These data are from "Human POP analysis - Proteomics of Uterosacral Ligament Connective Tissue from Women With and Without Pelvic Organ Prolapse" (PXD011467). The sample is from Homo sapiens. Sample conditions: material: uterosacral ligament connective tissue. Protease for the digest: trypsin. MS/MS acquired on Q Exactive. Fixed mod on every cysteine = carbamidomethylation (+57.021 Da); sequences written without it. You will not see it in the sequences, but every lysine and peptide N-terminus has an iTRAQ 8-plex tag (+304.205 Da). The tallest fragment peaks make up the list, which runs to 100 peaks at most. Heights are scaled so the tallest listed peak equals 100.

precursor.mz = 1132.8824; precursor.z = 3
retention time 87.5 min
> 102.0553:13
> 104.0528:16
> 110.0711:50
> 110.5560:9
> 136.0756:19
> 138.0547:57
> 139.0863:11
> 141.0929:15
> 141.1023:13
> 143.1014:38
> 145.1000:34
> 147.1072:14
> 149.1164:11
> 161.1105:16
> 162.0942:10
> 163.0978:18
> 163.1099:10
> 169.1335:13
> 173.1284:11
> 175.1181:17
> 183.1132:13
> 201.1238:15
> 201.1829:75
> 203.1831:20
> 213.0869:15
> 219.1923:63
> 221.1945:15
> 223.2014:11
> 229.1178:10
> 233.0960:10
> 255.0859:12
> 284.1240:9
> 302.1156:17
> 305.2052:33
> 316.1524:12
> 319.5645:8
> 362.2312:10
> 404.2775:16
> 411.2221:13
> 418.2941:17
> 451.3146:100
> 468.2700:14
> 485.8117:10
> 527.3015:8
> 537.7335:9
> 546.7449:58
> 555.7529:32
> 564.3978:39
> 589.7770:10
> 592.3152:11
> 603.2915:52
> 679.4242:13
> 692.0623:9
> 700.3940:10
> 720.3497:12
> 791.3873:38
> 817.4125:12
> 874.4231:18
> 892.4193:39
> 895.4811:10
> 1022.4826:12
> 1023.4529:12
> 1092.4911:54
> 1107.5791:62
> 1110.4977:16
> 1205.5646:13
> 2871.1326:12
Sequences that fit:
1) GDQDATMSILDISMMTGFAPDTDDLK, probability 90%
Molecular formula: C130[13C]14H234N34[15N]2O51S3
Theoretical neutral mass: 3395.6396 Da
Error: -4.2 ppm
Backbone bonds with an ion: 11 of 25
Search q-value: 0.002
Source protein: Complement C3 (C3, P01024)
Residues: 1394-1419
Interpreted peaks: 451.3146 = y1, 1107.5791 = y7, 1092.4911 = b8-H2O, 564.3978 = y2, 892.4193 = b6, 791.3873 = b5, 874.4231 = b6-H2O, 104.0528 = M immonium, 1110.4977 = b8, 1205.5646 = b9-H2O, 679.4242 = y3, 720.3497 = b4, 1022.4826 = y16-NH3 2+, 1023.4529 = b7, 895.4811 = y5, 362.2312 = b1, 284.1240 = int. APD